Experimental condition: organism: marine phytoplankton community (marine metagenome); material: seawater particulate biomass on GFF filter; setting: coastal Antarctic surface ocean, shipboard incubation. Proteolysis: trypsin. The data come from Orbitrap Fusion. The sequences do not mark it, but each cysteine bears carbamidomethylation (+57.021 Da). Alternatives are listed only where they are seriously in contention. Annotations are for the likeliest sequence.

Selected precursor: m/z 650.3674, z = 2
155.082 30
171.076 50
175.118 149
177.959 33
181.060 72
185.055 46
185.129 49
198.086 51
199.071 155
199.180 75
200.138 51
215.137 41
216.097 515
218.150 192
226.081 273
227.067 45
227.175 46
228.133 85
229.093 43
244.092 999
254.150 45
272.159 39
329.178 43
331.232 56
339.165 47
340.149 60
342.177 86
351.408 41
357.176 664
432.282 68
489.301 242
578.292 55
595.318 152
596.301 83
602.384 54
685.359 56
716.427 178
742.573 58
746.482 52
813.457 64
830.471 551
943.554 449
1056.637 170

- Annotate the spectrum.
  - b(2), 244.092
- b(3), 357.176
- y(8), 830.471
- a(2), 216.097
- y(9), 943.554
- b(2)-H2O, 226.081
- y(5), 489.301
- y(2), 218.150
- y(7), 716.427
- y(10), 1056.637
- int. INN, 342.177
- int. IN, 228.133
- int. LI-CO, 199.180
- y(4), 432.282
- b(3)-NH3, 340.149
- y(3), 331.232
- y(6), 602.384
- y(2)-H2O, 200.138
- int. IA, 185.129
- b(3)-H2O, 339.165
- int. LI, 227.175
- b(2)-NH3, 227.067
- int. LGT-H2O, 254.150
- a(3), 329.178
- int. NN, 229.093
- int. TI, 215.137
- int. LGT, 272.159

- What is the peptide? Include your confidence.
  NELINNLGTIAK [99%]

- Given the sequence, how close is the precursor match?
  Referenced to the computed m/z of 650.3670, the error is +0.6 ppm.

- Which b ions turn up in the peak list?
  b2 and b3.

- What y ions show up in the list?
  y2, y3, y4, y5, y6, y7, y8, y9 and y10.